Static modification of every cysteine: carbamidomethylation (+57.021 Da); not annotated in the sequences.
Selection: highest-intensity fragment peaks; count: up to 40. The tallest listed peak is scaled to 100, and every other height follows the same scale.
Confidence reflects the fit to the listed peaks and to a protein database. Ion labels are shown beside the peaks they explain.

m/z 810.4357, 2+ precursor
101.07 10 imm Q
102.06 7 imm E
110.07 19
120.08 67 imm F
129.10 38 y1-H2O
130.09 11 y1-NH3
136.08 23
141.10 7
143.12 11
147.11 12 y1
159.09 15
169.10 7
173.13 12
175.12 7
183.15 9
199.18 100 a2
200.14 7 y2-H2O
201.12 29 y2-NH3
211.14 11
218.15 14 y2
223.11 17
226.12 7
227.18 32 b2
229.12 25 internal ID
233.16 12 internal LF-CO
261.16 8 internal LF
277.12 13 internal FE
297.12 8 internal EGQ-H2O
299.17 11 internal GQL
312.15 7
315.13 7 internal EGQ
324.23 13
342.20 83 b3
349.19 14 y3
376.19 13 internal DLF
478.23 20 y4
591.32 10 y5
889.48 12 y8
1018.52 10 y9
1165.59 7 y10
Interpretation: LIDLFEGQLIEMAK [very high, 99%]
Elemental formula: C74H122N16O22S
Calculated monoisotopic mass: 1618.8640 Da
Error: -4.4 ppm
Intensity explained: 78%
Cleavages seen: 10 of 13
Residues the ladder does not order: G7-L9

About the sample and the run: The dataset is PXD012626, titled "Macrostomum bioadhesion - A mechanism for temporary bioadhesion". The sample was sourced from Macrostomum lignano. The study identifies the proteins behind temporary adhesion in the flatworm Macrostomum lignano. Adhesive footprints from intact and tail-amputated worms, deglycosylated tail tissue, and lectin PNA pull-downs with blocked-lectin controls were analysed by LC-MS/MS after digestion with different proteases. Sample conditions: strain: DV1. Proteins were digested with trypsin. The fragmentation method was HCD, and the measurements were made on Q Exactive.